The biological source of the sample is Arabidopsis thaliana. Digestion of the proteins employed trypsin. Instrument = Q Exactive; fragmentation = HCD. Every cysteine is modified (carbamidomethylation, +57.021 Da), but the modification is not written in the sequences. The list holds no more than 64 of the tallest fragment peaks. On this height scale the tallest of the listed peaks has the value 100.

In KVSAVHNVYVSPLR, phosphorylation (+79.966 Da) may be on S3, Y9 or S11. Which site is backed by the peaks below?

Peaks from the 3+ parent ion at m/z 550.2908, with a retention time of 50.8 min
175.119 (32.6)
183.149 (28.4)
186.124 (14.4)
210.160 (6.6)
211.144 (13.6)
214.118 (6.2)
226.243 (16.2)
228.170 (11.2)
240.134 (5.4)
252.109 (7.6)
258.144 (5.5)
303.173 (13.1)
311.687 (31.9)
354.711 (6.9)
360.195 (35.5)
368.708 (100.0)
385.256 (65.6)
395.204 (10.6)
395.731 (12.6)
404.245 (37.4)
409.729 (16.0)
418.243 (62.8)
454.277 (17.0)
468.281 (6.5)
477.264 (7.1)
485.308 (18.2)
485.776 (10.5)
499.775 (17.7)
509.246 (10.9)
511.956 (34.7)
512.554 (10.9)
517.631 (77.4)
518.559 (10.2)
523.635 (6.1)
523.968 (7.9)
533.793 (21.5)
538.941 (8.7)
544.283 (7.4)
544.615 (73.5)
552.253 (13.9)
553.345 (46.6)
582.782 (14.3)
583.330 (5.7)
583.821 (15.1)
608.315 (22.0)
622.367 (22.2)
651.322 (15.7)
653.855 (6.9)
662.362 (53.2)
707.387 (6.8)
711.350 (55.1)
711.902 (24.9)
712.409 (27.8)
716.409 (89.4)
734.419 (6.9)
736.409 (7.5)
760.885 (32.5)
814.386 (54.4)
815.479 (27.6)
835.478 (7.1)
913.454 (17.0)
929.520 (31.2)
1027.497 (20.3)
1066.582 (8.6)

b9^2 at 499.775, y4 at 552.253 and y5 at 651.322 will fit S11 but will not fit Y9. The assignment to S11 agrees with b7^2 at 368.708, b8^2 at 418.243 and y6 at 814.386, while the assignment to S3 does not. S11 bears the modification, and the peptide is KVSAVHNVYVS[Phospho]PLR.

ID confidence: very strong
Interpreted peaks: 175.119 = y1, 186.124 = int(NV-28), 210.160 = b2-18, 211.144 = b2-17, 214.118 = int(NV), 228.170 = b2, 240.134 = int(VSA-18), 252.109 = int(HN), 258.144 = int(VSA), 303.173 = b6-17^2, 311.687 = b6^2, 360.195 = b7-17^2, 368.708 = b7^2, 385.256 = y3, 395.204 = int(SAVH), 409.729 = b8-17^2, 418.243 = b8^2, 454.277 = y4-98, 468.281 = b5-17, 485.308 = b5, 499.775 = b9^2, 517.631 = prec-98^3, 533.793 = y9-98^2, 544.283 = prec-18^3, 544.615 = prec-17^3, 552.253 = y4, 553.345 = y5-98, 582.782 = y9^2, 583.330 = y10-98^2, 583.821 = b11-98^2, 622.367 = b6, 651.322 = y5, 662.362 = y12-98^2, 711.350 = y12^2, 711.902 = y13-98^2, 712.409 = y13-98^2 M+1, 716.409 = y6-98, 736.409 = b7, 760.885 = y13^2, 814.386 = y6, 815.479 = y7-98, 835.478 = b8, 913.454 = y7, 929.520 = y8-98, 1027.497 = y8, 1066.582 = y9-98